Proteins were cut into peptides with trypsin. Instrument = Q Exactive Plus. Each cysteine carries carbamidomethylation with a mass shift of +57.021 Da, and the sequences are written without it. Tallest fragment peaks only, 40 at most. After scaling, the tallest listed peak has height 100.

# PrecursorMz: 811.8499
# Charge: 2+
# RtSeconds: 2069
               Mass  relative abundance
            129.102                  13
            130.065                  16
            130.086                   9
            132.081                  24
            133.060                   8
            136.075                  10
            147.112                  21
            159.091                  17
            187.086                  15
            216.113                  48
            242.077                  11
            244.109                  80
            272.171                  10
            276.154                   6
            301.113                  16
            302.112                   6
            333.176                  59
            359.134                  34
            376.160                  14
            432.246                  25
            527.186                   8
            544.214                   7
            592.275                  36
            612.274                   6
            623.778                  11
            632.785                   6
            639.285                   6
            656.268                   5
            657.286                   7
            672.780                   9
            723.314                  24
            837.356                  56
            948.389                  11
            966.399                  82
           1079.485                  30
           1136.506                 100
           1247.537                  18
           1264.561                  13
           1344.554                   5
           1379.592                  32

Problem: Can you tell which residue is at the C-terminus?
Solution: K, lysine.

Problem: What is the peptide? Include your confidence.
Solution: {"GWDQGLENMCVGEK": "secure"}

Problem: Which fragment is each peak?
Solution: y1 147.112; y2 276.154; y3 333.176; y4 432.246; y5 592.275; y6 723.314; y7 837.356; y8 966.399; y9 1079.485; y10 1136.506; y11 1264.561; y11++ 632.785; y12 1379.592; b2 244.109; b3 359.134; b5 544.214; y1-H2O 129.102; y1-NH3 130.086; y8-H2O 948.389; y11-NH3 1247.537; y11-H2O++ 623.778; b5-NH3 527.186; b6-H2O 639.285; a2 216.113; int(DQG) 301.113; int(WD) 302.112; W immonium 159.091